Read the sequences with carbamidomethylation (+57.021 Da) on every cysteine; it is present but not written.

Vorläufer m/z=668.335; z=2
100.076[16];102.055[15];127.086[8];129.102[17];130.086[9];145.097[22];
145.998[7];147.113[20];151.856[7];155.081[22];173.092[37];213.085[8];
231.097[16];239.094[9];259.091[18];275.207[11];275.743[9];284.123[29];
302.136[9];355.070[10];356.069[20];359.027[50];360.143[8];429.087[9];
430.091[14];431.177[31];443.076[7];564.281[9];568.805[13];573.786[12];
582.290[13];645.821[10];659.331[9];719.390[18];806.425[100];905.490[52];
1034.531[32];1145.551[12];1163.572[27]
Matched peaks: y1 +K at 147.113; y2 +K at 275.207; y6 at 719.390; y7 +S at 806.425; y8 +V at 905.490; y9 +E at 1034.531; y10 +E at 1163.572; y10++ at 582.290; b2 +AT at 173.092; b3 +E at 302.136; b4 +E at 431.177; y1-H2O at 129.102; y1-NH3 at 130.086; y10-H2O at 1145.551; y10-NH3++ at 573.786; b2-H2O at 155.081; b3-H2O at 284.123; a2 at 145.097; prec-H2O++ at 659.331; TE-H2O internal at 213.085; TE internal at 231.097; EE internal at 259.091; imm E at 102.055
ID: ATEEVSSEEVKK - confident, 99%
Calculated mass: 1334.6565 Da
Explained intensity: 72%
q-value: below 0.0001
Observed mass: 1334.655 Da
Residues the ladder does not order: A1-T2, S7-V10

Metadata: The sample was obtained from Arabidopsis thaliana. The sample was digested using trypsin.